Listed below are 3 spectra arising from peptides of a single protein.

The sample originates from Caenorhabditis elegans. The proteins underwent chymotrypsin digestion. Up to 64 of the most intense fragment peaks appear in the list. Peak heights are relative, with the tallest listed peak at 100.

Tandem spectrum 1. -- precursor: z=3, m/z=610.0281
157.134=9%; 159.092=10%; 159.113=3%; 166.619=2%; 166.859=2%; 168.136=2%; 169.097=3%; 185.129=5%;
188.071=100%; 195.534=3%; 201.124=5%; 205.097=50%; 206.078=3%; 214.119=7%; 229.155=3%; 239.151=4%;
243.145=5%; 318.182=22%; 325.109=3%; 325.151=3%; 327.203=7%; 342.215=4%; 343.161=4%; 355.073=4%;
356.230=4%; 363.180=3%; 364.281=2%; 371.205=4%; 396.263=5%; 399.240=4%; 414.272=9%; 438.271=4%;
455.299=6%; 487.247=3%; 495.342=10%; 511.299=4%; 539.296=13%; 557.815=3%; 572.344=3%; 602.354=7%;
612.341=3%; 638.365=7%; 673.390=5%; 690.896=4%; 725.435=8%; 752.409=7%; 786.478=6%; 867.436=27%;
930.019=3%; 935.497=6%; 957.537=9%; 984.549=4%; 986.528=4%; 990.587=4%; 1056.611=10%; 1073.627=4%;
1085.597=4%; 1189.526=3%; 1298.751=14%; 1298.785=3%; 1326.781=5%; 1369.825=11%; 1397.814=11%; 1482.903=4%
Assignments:
205.097: y1+
318.182: y2+
185.129: b2+
414.272: b4+
572.344: b6+
673.390: b7+
786.478: b8+
957.537: b10+
1056.611: b11+
1298.751: b13+
1397.814: b14+
396.263: b4-H2O+
690.896: b14-NH3++
157.134: a2+
1369.825: a14+
327.203: int NVI
342.215: int NVK
455.299: int KNVI
159.092: W immonium
Likeliest peptide: ALKTGTTIGNVKNVIIW (secure, 99%)

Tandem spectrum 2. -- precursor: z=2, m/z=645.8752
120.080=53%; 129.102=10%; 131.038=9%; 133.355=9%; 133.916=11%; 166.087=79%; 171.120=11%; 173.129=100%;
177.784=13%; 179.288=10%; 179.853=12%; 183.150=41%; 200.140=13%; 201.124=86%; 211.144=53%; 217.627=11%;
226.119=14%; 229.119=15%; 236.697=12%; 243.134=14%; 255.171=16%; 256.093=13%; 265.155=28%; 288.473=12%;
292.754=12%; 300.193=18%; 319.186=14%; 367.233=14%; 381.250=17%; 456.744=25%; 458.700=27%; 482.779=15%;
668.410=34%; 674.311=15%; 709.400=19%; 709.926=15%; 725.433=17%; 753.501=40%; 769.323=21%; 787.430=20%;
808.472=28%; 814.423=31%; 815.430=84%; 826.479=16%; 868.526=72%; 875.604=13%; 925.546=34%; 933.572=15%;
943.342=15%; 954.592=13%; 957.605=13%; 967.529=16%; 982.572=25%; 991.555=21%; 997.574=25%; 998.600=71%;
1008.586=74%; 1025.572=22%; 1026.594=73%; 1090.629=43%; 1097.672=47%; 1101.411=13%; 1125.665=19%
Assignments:
166.087: y1+
265.155: y2+
991.555: y9+
1090.629: y10+
201.124: b2+
300.193: b3+
753.501: b7+
868.526: b8+
925.546: b9+
1026.594: b10+
1125.665: b11+
1008.586: b10-H2O+
173.129: a2+
998.600: a10+
1097.672: a11+
120.080: F immonium
Likeliest peptide: SIVIRIADGTVF (secure, 99%)

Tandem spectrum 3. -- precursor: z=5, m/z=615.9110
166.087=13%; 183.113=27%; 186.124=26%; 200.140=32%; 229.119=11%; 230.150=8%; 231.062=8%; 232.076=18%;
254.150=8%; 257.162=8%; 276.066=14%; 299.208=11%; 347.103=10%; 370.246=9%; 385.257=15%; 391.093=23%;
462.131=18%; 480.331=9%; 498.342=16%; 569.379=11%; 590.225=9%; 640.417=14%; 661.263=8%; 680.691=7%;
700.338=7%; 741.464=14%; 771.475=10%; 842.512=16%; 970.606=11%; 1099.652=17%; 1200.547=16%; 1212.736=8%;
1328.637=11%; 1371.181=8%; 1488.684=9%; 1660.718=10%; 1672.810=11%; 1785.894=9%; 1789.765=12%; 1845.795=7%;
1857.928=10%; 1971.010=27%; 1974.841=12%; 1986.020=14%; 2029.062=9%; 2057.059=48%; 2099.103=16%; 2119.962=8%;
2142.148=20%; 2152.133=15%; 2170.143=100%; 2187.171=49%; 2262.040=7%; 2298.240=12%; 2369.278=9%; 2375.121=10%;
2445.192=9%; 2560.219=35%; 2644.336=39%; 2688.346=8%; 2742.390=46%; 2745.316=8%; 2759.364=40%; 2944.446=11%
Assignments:
200.140: b2+
257.162: b3+
385.257: b4+
498.342: b5+
569.379: b6+
640.417: b7+
741.464: b8+
842.512: b9+
970.606: b10+
1099.652: b11+
1212.736: b12+
1986.020: b18+
2057.059: b19+
2170.143: b20+
2298.240: b21+
2369.278: b22+
2644.336: b24+
2759.364: b25+
2944.446: b27+
229.119: y2-NH3+
1845.795: y16-H2O+
183.113: b2-NH3+
480.331: b5-H2O+
2152.133: b20-H2O+
1371.181: b25-H2O++
2029.062: a19+
2142.148: a20+
186.124: int KG
230.150: int TK
231.062: int DD
232.076: int AC[+57.0215]
276.066: int C[+57.0215]D
299.208: int GKI
347.103: int AC[+57.0215]D
370.246: int GKIA
391.093: int C[+57.0215]DD
462.131: int AC[+57.0215]DD
Likeliest peptide: AKGKIAATTKELEEERDDALKAC[+57.0215]DDANI (secure, 99%)

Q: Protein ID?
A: Malate dehydrogenase, cytoplasmic (mdh-1, Q9UAV5).

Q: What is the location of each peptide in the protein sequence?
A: SIVIRIADGTVF (19-30), ALKTGTTIGNVKNVIIW (169-185), AKGKIAATTKELEEERDDALKACDDANI (309-336).

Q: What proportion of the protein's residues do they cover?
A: Covered: 57 of 336 residues = 17%.